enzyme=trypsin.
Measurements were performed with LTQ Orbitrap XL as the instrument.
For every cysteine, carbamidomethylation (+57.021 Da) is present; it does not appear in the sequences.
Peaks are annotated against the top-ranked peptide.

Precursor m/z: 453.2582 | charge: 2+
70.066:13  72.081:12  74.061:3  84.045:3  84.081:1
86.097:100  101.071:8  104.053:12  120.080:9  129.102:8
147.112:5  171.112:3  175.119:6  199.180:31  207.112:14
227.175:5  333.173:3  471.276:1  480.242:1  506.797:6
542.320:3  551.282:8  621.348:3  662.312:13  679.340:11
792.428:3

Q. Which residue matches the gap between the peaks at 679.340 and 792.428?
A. Delta = 113.088; match: leucine or isoleucine (L/I) (residue mass 113.084).

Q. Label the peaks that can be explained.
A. 147.11 = y1 +K, 333.17 = y3 +GE, 480.24 = y4 +F, 551.28 = y5 +A, 679.34 = y6 +Q, 792.43 = y7 +L, 227.18 = b2 +LL, 129.10 = y1-18, 662.31 = y6-17, 199.18 = a2, 84.05 = Imm-E-18, 84.08 = Imm-K-17, 86.10 = Imm-L/I, 101.07 = Imm-Q, 120.08 = Imm-F

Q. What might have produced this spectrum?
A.
1) LLQAFGEK - confident, 99%

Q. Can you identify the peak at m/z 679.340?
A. The peak at m/z 679.340 is y6: the last 6 residues (QAFGEK), charge 1+.

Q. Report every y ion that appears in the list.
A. y1, y3, y4, y5, y6 and y7.

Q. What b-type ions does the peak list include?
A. b2.

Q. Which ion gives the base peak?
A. What appears at m/z 86.097 is Imm-L/I, namely the immonium ion of leucine or isoleucine.